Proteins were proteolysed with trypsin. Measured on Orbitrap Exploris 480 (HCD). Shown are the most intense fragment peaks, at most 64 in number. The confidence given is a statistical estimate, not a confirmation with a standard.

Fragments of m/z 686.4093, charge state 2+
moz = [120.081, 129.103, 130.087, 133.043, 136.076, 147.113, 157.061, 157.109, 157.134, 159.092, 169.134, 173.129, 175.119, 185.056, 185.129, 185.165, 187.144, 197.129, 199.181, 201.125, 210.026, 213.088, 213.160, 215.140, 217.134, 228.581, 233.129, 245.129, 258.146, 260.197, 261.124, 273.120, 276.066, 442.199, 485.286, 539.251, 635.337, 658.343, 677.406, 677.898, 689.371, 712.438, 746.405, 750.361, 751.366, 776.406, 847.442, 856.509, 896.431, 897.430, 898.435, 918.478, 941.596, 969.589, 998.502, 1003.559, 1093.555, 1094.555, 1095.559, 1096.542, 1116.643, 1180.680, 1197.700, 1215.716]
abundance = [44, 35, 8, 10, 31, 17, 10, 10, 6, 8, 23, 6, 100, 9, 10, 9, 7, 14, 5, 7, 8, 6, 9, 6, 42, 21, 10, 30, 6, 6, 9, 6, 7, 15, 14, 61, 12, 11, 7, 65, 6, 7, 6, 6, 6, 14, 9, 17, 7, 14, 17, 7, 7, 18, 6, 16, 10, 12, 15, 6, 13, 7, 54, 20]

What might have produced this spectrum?
1. RVLGFSPVIIDR 99%

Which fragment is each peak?
y1 = 175.119; y6 = 712.438; y9 = 1003.559; y10 = 1116.643; y11 = 1215.716; b8 = 856.509; b9 = 969.589; b11 = 1197.700; y1-H2O = 157.109; y2-NH3 = 273.120; b11-NH3 = 1180.680; a9 = 941.596; precursor-H2O 2+ = 677.406; precursor-NH3 2+ = 677.898; immonium F = 120.081

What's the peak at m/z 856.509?
The signal at m/z 856.509 corresponds to b8, namely the first 8 residues (RVLGFSPV), charge 1+.

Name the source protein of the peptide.
Isoform 2 of Caspase recruitment domain-containing protein 19 (CARD19, Q96LW7-2), residues 155 to 166.

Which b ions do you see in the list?
b8, b9 and b11.

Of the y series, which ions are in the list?
y1, y6, y9, y10 and y11.